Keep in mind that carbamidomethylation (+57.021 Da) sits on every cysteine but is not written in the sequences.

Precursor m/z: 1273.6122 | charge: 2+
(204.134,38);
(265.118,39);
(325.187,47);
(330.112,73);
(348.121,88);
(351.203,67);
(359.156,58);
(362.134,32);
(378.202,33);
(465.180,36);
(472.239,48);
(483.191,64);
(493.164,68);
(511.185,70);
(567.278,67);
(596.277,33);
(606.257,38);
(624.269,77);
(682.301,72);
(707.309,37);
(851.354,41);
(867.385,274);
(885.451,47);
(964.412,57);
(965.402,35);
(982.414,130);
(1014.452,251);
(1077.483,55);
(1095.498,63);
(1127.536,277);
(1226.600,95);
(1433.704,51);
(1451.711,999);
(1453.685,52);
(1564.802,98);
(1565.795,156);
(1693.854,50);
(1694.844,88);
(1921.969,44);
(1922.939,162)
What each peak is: 204.134 y2, 351.203 y3, 567.278 y5, 682.301 y6, 867.385 y8, 1014.452 y9, 1127.536 y10, 1226.600 y11, 1451.711 y13, 1564.802 y14, 1693.854 y15, 1922.939 y17, 348.121 b3, 511.185 b4, 624.269 b5, 982.414 b8, 1095.498 b9, 1433.704 y13-H2O, 330.112 b3-H2O, 606.257 b5-H2O, 707.309 b6-H2O, 964.412 b8-H2O, 965.402 b8-NH3, 1077.483 b9-H2O, 483.191 a4, 596.277 a5, 265.118 internal TY, 325.187 internal PQV, 359.156 internal TQE, 378.202 internal TYI, 472.239 internal ITQE, 1565.795 y14 iso1, 1694.844 y15 iso1
First choice: MDTYITQELPQVLFGQDSEFGK
Conf.: 99%
Modifications: none; Molecular formula: C114H172N26O38S; Theoretical neutral mass: 2545.2047 Da; Share of listed intensity explained: 92%; Bonds covered: 14 of 21; From protein: S-formylglutathione hydrolase (SMACR_02251, A0A8S8ZJR2); Residues: 223-244; Organism: Sordaria macrospora; Order taken from the database: M1-T3, T6-Q7, P10-Q11, G15-Q16, S18-E19, G21-K22

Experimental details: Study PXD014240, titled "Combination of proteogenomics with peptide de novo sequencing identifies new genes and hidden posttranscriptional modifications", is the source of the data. Species: Sordaria macrospora. Conditions of this sample: strain: R19027 (wild type); genotype: wild type; genome: PRJNA391581; material: mycelium; time: 7 days; medium: BMM liquid medium; method: trypsin digestion, pH 8. Proteins were digested with trypsin.